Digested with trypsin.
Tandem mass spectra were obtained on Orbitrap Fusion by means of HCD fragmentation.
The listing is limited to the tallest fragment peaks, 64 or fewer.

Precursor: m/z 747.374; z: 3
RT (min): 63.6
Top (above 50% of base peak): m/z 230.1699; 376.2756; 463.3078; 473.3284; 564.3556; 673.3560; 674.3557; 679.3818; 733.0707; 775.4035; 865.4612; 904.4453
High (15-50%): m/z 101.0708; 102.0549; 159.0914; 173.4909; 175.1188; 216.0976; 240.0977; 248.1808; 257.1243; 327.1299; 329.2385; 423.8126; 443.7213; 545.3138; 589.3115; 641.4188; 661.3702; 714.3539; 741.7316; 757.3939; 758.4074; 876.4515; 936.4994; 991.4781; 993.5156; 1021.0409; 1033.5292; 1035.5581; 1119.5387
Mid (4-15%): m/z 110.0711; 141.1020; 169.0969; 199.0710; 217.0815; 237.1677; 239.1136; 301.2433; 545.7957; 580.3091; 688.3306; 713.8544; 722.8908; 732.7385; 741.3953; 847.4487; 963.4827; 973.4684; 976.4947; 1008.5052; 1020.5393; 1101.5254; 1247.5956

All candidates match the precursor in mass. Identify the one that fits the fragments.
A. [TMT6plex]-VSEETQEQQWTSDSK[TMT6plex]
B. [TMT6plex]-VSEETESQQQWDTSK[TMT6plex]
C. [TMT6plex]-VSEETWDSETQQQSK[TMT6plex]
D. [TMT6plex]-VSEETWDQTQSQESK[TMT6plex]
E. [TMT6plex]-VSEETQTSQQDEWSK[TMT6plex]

Best fit: B
Matched b and y ion counts: 6 for A, 14 for B, 6 for C, 6 for D and 6 for E.

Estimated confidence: 0.99
Fragment matches: 679.3818 y4, 230.1699 whole tag, 564.3556 y3, 904.4453 b6, 865.4612 y5, 376.2756 y1, 463.3078 y2, 674.3557 b4, 775.4035 b5, 991.4781 b7, 159.0914 imm W, 545.3138 b3, 757.3939 b5-H2O, 1119.5387 b8, 876.4515 a6, 257.1243 int QQ, 216.0976 int SQ, 329.2385 b1, 993.5156 y6, 102.0549 imm E, 101.0708 imm Q, 661.3702 y4-H2O, 973.4684 b7-H2O, 1101.5254 b8-H2O, 301.2433 a1, 976.4947 y6-NH3, 199.0710 int SE-H2O, 963.4827 a7, 1247.5956 b9, 847.4487 y5-H2O, 217.0815 int SE